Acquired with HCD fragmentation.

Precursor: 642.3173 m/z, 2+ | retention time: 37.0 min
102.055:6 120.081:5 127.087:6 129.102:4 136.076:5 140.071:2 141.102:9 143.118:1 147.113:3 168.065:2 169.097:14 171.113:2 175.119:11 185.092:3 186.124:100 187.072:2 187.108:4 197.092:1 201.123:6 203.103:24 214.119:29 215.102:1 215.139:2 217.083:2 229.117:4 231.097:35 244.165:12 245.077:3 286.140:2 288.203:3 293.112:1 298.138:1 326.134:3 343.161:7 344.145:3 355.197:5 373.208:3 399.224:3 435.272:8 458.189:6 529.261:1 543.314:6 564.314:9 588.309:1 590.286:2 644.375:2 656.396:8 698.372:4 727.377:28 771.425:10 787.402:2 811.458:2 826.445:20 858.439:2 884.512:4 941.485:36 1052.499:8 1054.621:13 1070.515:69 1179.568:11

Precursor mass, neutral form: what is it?
1282.620 Da, obtained as 2 × (m/z − 1.00728).

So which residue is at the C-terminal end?
Arginine (R)

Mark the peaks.
y1 at 175.119, y2 at 288.203, y3 at 435.272, y4 at 564.314, y5 at 727.377, y6 at 826.445, y8 at 1070.515, b2 at 214.119, b3 at 343.161, b4 at 458.189, y8-H2O at 1052.499, b2-NH3 at 197.092, b3-NH3 at 326.134, a2 at 186.124, int DV-CO at 187.108, int VE-CO at 201.123, int DV at 215.102, int ED-CO at 217.083, int VE at 229.117, int ED at 245.077, int YE at 293.112, int VED at 344.145, imm. E at 102.055, imm. F at 120.081, imm. Y at 136.076

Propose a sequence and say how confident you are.
- NVEDVYEFIR (prob. 99%)

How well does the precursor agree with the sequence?
theoretical_mz=642.3170; error=+0.5 ppm.